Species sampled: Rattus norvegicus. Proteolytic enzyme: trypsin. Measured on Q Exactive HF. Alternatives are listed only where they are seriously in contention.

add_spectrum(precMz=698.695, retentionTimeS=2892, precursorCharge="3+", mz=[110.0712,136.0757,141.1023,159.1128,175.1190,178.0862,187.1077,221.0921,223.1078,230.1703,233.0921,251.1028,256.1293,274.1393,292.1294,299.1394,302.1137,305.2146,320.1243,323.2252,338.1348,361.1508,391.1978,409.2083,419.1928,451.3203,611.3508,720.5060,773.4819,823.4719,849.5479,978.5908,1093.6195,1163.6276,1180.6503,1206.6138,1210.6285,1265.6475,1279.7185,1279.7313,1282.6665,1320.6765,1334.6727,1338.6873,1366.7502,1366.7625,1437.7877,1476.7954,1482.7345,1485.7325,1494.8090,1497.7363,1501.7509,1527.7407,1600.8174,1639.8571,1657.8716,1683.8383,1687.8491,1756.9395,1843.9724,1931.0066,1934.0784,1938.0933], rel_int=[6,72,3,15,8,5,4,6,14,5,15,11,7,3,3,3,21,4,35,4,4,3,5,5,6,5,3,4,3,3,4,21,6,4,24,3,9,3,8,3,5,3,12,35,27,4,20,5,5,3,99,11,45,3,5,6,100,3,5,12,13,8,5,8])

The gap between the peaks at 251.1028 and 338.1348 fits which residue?
The distance between the peaks is 87.0320, which fits the residue mass of serine (S), 87.0320.

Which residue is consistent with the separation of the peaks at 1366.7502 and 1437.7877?
gap=71.0375; residue=alanine (A); residue mass=71.0371

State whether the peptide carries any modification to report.
The answer is yes: a TMTpro tag on K15.

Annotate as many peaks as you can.
* 136.0757 = imm Y
* 159.1128 = internal SV-CO
* 175.1190 = y1
* 187.1077 = internal SV
* 221.0921 = internal YG
* 223.1078 = a2
* 233.0921 = b2-H2O
* 251.1028 = b2
* 256.1293 = internal SSV-H2O
* 274.1393 = internal SSV
* 292.1294 = internal YGA
* 305.2146 = cleaved tag
* 320.1243 = b3-H2O
* 338.1348 = b3
* 391.1978 = internal VYGA
* 419.1928 = b4-H2O
* 720.5060 = y3
* 849.5479 = y4
* 978.5908 = y5
* 1093.6195 = y6
* 1163.6276 = y7-NH3
* 1180.6503 = y7
* 1279.7185 = y8
* 1366.7502 = y9
* 1437.7877 = y10
* 1476.7954 = y11-H2O
* 1494.8090 = y11
* 1639.8571 = y12-H2O
* 1657.8716 = y12
* 1756.9395 = y13
* 1843.9724 = y14
* 1931.0066 = y15

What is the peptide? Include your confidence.
YSSVYGASVSDEELK(tmtpro)R, 99%

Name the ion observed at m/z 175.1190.
m/z 175.1190 is assigned as y1, that is, the last residue (R), charge 1+.

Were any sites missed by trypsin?
The missed-cleavage count is 1, with no cut after K15.

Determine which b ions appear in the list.
b2 and b3.